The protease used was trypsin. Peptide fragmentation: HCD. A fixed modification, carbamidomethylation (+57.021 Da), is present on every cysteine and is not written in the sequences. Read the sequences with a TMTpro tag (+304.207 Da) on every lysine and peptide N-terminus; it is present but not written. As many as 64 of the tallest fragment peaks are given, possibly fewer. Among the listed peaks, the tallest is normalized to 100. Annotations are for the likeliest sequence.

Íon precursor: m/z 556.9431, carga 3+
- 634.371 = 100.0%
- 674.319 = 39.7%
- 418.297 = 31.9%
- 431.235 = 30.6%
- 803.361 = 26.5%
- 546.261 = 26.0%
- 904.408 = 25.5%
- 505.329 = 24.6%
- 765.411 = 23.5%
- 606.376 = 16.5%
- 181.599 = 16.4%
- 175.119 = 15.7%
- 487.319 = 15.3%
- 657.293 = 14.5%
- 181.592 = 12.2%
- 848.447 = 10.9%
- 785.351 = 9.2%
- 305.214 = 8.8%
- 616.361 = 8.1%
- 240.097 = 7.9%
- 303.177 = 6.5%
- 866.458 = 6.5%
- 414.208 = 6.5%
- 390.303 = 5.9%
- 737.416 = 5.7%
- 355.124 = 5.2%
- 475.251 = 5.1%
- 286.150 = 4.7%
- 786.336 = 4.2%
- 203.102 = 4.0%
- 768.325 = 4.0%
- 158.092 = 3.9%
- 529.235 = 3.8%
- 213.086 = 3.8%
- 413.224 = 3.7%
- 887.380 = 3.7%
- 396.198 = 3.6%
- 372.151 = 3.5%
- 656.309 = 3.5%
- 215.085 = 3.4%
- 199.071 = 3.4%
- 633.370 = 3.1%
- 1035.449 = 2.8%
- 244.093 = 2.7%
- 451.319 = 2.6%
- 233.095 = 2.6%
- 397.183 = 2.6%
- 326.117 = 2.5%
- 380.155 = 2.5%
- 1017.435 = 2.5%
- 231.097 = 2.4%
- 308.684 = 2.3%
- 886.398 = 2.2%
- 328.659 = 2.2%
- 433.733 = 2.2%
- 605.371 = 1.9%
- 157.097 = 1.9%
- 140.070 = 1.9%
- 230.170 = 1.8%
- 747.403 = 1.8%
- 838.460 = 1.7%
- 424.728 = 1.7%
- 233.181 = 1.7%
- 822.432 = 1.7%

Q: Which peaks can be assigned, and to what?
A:
158.092	y1-NH3
175.119	y1
203.102	int(TE-CO)
213.086	int(TE-H2O)
215.085	int(MT-H2O)
231.097	int(TE)
233.095	int(MT)
244.093	int(QD)
286.150	y2-NH3
303.177	y2
305.214	cleaved tag
328.659	y5-H2O^2
372.151	int(QDQ)
390.303	a1
413.224	y3-H2O
414.208	y3-NH3
418.297	b1
431.235	y3
487.319	b2-H2O
505.329	b2
529.235	y4-NH3
546.261	y4
606.376	a3
616.361	b3-H2O
634.371	b3
656.309	y5-H2O
657.293	y5-NH3
674.319	y5
737.416	a4
747.403	b4-H2O
765.411	b4
785.351	y6-H2O
786.336	y6-NH3
803.361	y6
838.460	a5
848.447	b5-H2O
866.458	b5
886.398	y7-H2O
887.380	y7-NH3
904.408	y7
1017.435	y8-H2O
1035.449	y8

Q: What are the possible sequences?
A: LSEMTEQDQQR
Chance of being right: 99%
Alternative assignments: nothing close

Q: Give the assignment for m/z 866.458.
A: m/z 866.458 represents b5, namely the first 5 residues (LSEMT), charge 1+.

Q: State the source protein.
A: Creatine kinase S-type, mitochondrial (Ckmt2, Q6P8J7), residues 210 to 220.